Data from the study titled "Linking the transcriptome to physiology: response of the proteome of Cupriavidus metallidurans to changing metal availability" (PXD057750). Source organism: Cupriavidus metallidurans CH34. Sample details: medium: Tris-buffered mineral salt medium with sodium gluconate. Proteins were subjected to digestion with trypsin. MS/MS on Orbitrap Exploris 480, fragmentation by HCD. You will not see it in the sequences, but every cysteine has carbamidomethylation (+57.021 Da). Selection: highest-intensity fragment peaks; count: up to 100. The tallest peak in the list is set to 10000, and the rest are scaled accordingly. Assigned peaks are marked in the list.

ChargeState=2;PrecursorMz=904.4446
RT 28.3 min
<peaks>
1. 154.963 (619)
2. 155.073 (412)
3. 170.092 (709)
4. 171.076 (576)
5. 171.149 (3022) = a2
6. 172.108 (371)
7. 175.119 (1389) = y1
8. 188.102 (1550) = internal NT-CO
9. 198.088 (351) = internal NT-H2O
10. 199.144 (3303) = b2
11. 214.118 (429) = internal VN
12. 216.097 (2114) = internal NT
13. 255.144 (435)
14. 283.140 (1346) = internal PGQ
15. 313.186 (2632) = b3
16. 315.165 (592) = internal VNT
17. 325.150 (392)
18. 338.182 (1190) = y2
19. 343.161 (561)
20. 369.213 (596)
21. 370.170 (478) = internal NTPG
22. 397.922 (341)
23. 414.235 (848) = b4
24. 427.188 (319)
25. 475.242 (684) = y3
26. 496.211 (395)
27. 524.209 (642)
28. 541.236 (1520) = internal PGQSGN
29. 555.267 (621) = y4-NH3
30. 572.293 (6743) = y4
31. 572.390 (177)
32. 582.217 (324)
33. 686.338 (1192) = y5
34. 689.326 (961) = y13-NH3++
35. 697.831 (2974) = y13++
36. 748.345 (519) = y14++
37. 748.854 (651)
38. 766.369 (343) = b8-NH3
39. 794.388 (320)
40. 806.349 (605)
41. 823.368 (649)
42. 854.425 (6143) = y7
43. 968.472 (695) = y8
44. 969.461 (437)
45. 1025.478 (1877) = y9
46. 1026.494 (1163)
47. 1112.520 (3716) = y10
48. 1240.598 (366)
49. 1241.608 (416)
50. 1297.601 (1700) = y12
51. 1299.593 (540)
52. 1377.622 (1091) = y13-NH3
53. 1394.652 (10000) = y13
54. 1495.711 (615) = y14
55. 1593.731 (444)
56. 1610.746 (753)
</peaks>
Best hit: VVNTPGQSGNPANPHYR
Confidence: 0.99
Close rivals: none
PTMs: none | Chemical formula: C77H118N26O25 | Calculated monoisotopic mass: 1806.8761 Da | Share of listed intensity explained: 82% | Source protein: Penicillin amidase (Peptidase S45) (Rmet_5635, Q1LBI2) | Stretches of unproven order: G6-Q7, P11-A12